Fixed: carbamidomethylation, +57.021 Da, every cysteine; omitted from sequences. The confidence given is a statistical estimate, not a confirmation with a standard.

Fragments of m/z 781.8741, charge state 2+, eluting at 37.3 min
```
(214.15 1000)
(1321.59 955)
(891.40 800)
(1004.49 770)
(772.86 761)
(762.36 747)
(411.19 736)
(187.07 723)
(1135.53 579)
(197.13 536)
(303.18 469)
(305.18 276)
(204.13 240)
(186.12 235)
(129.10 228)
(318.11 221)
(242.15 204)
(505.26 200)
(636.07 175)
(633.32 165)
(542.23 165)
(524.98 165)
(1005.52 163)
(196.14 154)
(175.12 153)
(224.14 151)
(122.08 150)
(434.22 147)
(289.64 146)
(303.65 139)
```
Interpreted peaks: {"204.13": "y2", "305.18": "y3", "434.22": "y4", "505.26": "y5", "633.32": "y6", "762.36": "y7", "891.40": "y8", "1004.49": "y9", "1135.53": "y10", "1321.59": "y12", "242.15": "b2", "129.10": "y1-H2O", "186.12": "y2-H2O", "224.14": "b2-H2O", "411.19": "b4-NH3", "542.23": "b5-NH3", "214.15": "a2", "772.86": "p-H2O++", "187.07": "internal GE", "318.11": "internal GEM"}
Plausible peptides:
1) QLGEMLEEQAETGK, probability 99%
Mods: none
Chemical formula: C64H107N17O26S
Explained intensity: 81%
Bond coverage: 10 of 13
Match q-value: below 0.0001
Residues the ladder does not order: Q1-L2, G3-E4, G13-K14

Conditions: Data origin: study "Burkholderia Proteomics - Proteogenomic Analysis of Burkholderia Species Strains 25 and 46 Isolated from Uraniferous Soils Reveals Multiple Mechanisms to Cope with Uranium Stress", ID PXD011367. The sample derives from Burkholderia sp. H5.7(2011). Sample details: strain: SRS-46; genome: SAMN08567954; material: cells; treatment: uranyl nitrate; dose: 1000 µM uranium; time: 1 day; medium: 4 M medium with 0.04% yeast extract. The digestion used trypsin. The peptides were measured on Q Exactive.